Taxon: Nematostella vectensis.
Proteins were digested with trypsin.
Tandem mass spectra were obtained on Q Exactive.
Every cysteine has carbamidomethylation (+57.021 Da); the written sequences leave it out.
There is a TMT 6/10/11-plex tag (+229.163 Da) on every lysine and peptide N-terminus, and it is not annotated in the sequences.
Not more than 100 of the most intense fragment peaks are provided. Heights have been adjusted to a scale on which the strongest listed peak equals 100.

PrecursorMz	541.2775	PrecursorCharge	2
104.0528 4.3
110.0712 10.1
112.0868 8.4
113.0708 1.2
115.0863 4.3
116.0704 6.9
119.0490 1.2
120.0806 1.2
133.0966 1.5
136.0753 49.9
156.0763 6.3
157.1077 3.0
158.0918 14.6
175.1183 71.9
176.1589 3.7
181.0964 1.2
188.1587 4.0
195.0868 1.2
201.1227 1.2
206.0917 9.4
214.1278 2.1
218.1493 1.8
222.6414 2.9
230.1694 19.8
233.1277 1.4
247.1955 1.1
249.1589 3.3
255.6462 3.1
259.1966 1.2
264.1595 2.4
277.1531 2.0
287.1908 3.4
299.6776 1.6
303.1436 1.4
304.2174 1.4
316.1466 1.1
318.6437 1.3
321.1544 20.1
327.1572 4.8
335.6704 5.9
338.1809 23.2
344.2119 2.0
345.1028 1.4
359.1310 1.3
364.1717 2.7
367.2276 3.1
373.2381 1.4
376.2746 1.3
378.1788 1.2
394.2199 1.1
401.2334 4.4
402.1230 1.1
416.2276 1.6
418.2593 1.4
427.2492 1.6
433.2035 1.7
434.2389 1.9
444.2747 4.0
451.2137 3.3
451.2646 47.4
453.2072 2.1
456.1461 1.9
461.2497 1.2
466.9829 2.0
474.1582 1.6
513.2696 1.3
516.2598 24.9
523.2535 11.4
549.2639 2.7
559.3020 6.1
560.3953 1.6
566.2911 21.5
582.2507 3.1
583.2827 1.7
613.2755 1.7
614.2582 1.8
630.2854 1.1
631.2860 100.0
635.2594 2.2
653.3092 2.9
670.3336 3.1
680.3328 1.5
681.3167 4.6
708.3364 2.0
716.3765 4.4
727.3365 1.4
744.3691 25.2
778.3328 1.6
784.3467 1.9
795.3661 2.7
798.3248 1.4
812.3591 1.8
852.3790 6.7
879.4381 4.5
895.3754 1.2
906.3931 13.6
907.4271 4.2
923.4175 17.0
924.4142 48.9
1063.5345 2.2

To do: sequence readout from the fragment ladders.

The precursor is at m/z 541.2775, its charge is 2+, and its neutral mass is 1080.540 Da.

y ions, from the C-terminus, starting at water plus a proton (19.018):
y1 175.1183: +156.1005 = R
y2 338.1809: +163.0626 = Y
y3 451.2646: +113.0837 = L/I
y4 566.2911: +115.0265 = D
y5 681.3167: +115.0256 = D
y6 795.3661: +114.0494 = N
Gap from the last y ion to MH+: 286.18 = G with the terminal +229.16

The b-ion series, read from the N-terminus, with a start of 1.007 (one proton):
b1 287.1908: +286.1835 = G with the terminal +229.16
b2 401.2334: +114.0426 = N
b3 516.2598: +115.0264 = D
b4 631.2860: +115.0262 = D
b5 744.3691: +113.0831 = L/I
b6 907.4271: +163.0580 = Y
MH+ - H2O - last b ion: 156.11 = R

The match is GNDDIYR (calculated mass 1080.540 Da). Note that the steps do not separate L from I.

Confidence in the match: secure, 99%
Fragment matches:
112.0868 → imm(R-NH3)
136.0753 → imm(Y)
157.1077 → y1-H2O
158.0918 → y1-NH3
175.1183 → y1
230.1694 → whole tag
249.1589 → internal IY-CO
259.1966 → a1
277.1531 → internal IY
287.1908 → b1
321.1544 → y2-NH3
338.1809 → y2
345.1028 → internal NDD
373.2381 → a2
401.2334 → b2
434.2389 → y3-NH3
451.2646 → y3
516.2598 → b3
549.2639 → y4-NH3
566.2911 → y4
613.2755 → b4-H2O
614.2582 → b4-NH3
631.2860 → b4
681.3167 → y5
716.3765 → a5
727.3365 → b5-NH3
744.3691 → b5
778.3328 → y6-NH3
795.3661 → y6
879.4381 → a6
907.4271 → b6